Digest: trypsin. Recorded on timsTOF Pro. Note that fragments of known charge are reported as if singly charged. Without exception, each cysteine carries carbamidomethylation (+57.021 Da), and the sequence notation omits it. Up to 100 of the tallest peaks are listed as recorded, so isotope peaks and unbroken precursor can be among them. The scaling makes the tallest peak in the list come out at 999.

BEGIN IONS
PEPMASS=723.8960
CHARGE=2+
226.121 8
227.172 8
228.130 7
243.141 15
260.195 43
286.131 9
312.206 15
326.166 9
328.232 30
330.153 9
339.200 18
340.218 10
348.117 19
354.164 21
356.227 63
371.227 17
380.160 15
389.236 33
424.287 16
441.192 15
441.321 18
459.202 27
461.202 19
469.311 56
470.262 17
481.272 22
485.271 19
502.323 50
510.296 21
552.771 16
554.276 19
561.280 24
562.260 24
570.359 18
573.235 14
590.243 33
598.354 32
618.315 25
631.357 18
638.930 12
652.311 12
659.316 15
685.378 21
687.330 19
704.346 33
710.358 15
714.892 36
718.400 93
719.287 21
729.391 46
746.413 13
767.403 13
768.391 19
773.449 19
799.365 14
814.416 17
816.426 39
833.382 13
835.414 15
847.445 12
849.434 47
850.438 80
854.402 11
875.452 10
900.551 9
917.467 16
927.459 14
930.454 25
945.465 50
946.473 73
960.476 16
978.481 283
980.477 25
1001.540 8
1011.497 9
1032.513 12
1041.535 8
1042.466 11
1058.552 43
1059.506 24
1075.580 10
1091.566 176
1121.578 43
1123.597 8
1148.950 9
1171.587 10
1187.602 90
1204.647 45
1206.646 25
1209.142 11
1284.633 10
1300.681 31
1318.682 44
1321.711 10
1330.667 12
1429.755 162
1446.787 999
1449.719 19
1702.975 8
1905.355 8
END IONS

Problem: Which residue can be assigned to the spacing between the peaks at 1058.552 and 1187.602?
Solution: Difference 129.050, in line with glutamate (E) (residue mass 129.043).

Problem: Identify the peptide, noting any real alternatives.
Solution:
  KNLIEMSELEIK, probability 99%

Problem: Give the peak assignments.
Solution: b2-NH3 = 226.121, b2 = 243.141, y2 = 260.195, a3 = 328.232, b3-NH3 = 339.200, b3 = 356.227, y3-H2O = 371.227, y3 = 389.236, internal IEMS = 461.202, b4 = 469.311, internal NLIE = 470.262, y4 = 502.323, a5 = 570.359, b5 = 598.354, y5 = 631.357, precursor-H2O++ = 714.892, y6 = 718.400, b6 = 729.391, b7 = 816.426, y7 = 849.434, a8 = 917.467, b8-H2O = 927.459, b8 = 945.465, y8-H2O = 960.476, y8 = 978.481, b9-NH3 = 1041.535, b9 = 1058.552, y9 = 1091.566, b10 = 1187.602, y10 = 1204.647, b11 = 1300.681, y11 = 1318.682, precursor = 1446.787

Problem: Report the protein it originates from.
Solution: Sorting nexin-5 (Snx5, Q9D8U8), residues 374 to 385.

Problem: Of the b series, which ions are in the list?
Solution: b2, b3, b4, b5, b6, b7, b8, b9, b10 and b11.